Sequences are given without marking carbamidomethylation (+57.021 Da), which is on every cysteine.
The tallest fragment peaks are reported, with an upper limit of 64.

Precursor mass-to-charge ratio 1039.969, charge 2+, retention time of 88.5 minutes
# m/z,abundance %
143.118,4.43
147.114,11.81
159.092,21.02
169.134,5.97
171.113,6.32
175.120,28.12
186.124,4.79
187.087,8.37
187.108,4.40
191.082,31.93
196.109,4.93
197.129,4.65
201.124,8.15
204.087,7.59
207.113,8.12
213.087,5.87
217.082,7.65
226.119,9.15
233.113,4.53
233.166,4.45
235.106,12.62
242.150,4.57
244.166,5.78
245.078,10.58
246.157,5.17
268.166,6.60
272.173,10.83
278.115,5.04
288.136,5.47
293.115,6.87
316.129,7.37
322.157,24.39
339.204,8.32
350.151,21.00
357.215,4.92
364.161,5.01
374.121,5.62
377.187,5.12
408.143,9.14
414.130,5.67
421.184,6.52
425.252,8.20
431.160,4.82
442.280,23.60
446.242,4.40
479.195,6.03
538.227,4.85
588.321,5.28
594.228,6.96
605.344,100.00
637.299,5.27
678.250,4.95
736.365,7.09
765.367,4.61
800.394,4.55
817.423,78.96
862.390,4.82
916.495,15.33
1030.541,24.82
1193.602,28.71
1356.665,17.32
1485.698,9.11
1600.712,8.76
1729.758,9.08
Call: YWEDEYYNVPDYPVAR - high
Calculated monoisotopic mass: 2077.9058 Da | Cleavages seen: 12 of 15 | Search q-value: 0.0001 | Residues whose order the peaks leave open: Y1-W2, P10-D11, P13-V14
Ions assigned:
143.118 internal VA-CO
159.092 imm W
169.134 internal VP-CO
171.113 internal VA
175.120 y1
197.129 internal VP
213.087 internal PD
217.082 internal ED-CO
245.078 internal ED
246.157 y2
268.166 internal PVA
278.115 internal YN
288.136 internal WE-CO
293.115 internal EY
316.129 internal WE
322.157 a2
350.151 b2
374.121 internal EDE
377.187 internal YNV
408.143 internal DEY
425.252 y4-NH3
431.160 internal WED
442.280 y4
479.195 b3
588.321 y5-NH3
594.228 b4
605.344 y5
800.394 y7-NH3
817.423 y7
916.495 y8
1030.541 y9
1193.602 y10
1356.665 y11
1485.698 y12

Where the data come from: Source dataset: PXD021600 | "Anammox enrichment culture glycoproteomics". The study covers Candidatus Kuenenia stuttgartensis and Candidatus Brocadia sapporoensis. Sample conditions: material: enrichment culture biomass. Enzyme used for proteolysis: trypsin. Note that the data were acquired on Q Exactive with HCD fragmentation.